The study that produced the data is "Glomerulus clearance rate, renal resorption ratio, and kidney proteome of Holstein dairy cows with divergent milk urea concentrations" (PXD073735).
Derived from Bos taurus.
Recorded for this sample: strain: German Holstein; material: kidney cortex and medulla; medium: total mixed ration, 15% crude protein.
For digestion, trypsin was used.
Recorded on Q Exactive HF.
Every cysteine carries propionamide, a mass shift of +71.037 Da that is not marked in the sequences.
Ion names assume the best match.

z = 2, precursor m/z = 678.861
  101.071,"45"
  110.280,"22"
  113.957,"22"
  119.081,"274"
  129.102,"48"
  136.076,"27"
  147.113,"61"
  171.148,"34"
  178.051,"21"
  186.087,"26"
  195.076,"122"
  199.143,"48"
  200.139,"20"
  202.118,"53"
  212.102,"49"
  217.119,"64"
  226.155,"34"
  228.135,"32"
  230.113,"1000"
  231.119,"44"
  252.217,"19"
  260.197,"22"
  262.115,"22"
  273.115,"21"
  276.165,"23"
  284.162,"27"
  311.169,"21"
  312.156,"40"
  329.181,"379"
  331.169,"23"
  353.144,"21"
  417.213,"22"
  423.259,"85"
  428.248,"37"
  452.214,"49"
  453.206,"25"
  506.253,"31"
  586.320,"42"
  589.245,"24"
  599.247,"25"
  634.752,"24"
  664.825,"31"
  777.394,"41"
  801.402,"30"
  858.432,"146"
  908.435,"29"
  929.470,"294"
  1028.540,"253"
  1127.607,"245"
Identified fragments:
y1 +K 147.113
y2 +L 260.197
y9 1028.540
y10 +V 1127.607
b3 +ASA 230.113
b4 +V 329.181
b7 +SGL 586.320
y1-18 129.102
b3-18 212.102
b4-18 311.169
a3 202.118
int(NL-28) 200.139
int(NL) 228.135
imm(Y) 136.076
b3 13C 231.119
Likeliest peptide: ASAVSGLYFSNLK
Certainty: moderate, 75%
Measured neutral mass: 1355.707 Da